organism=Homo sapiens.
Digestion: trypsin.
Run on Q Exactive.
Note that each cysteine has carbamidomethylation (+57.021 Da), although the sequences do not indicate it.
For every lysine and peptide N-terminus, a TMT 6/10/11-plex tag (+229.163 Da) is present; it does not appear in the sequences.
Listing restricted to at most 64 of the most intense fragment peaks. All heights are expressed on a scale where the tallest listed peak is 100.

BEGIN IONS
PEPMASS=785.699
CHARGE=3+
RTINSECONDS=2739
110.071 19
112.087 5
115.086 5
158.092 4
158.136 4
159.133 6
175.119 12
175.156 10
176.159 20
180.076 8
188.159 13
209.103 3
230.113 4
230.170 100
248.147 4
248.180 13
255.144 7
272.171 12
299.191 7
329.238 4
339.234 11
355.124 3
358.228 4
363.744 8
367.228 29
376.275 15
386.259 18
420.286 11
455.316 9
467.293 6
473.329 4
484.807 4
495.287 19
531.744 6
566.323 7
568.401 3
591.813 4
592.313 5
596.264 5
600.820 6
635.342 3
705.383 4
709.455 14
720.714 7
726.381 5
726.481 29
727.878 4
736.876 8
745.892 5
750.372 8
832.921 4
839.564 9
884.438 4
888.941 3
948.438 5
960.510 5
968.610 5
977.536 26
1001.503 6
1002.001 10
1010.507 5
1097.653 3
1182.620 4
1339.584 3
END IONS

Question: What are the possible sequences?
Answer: HQAS[+79.9663]DS[+79.9663]ENEELPKPR
Match confidence: firm, 99%
Other contenders: none

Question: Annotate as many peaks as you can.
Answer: 110.071 -> imm H, 112.087 -> imm R-NH3, 158.092 -> y1-NH3, 175.119 -> y1, 230.170 -> cleaved tag, 248.147 -> b2 2+, 255.144 -> y2-NH3, 272.171 -> y2, 339.234 -> a1, 363.744 -> y4 2+, 367.228 -> b1, 420.286 -> y5 2+, 467.293 -> a2, 484.807 -> y6 2+, 495.287 -> b2, 566.323 -> b3, 568.401 -> internal-LPK, 635.342 -> b4-H3PO4, 705.383 -> y10-H3PO4 2+, 709.455 -> y4-NH3, 726.481 -> y4, 750.372 -> b5-H3PO4, 839.564 -> y5, 968.610 -> y6, 1097.653 -> y7

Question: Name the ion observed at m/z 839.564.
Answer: m/z: 839.564 | Ion: y5 | Description: the last 5 residues (LPKPR), charge 1+

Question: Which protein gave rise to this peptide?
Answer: Protein IWS1 homolog (IWS1, Q96ST2), residues 232 to 246.

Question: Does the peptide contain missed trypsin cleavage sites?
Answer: No missed sites.

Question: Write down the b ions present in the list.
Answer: b1, b2 and b3.